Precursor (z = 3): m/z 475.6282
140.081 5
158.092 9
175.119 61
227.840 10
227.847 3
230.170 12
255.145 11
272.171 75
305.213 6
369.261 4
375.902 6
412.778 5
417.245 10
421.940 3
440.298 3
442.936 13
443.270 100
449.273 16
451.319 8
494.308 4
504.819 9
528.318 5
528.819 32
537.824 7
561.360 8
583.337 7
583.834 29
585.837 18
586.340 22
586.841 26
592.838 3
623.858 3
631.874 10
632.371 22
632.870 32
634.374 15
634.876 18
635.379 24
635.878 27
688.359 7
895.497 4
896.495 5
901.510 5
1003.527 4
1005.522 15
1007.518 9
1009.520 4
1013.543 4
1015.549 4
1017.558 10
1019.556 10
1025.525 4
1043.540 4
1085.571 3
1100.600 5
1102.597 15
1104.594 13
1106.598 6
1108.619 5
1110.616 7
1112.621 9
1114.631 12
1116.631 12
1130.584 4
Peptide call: [TMTpro]-K[TMTpro]AAELER (high)
Mods: a TMTpro tag on the N-terminus and a TMTpro tag on K1; Theoretical neutral mass: 1423.8644 Da; Error: -1.1 ppm; Backbone bonds with an ion: 5 of 6; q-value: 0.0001; Protein's organism: Homo sapiens; Measured neutral mass: 1423.863 Da
Explained peaks:
| m/z | ion |
|---|---|
| 175.119 | y(1) +R |
| 417.245 | y(3) +LE |
| 688.359 | y(6) +AAE |
| 369.261 | b(1)++ +[TMTpro]-K[TMTpro] |
| 440.298 | b(3)++ +AA |
| 504.819 | b(4)++ +E |
| 561.360 | b(5)++ +L |
| 158.092 | y(1)-NH3 |
| 305.213 | cleaved tag |

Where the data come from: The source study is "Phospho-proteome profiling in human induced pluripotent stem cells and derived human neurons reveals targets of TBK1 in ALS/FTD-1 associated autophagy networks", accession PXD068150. The sample was taken from Homo sapiens. Sample details: method: TMTpro 18-plex, Orbitrap HCD MS2. The proteins were cleaved with trypsin. Fragmentation was carried out by HCD.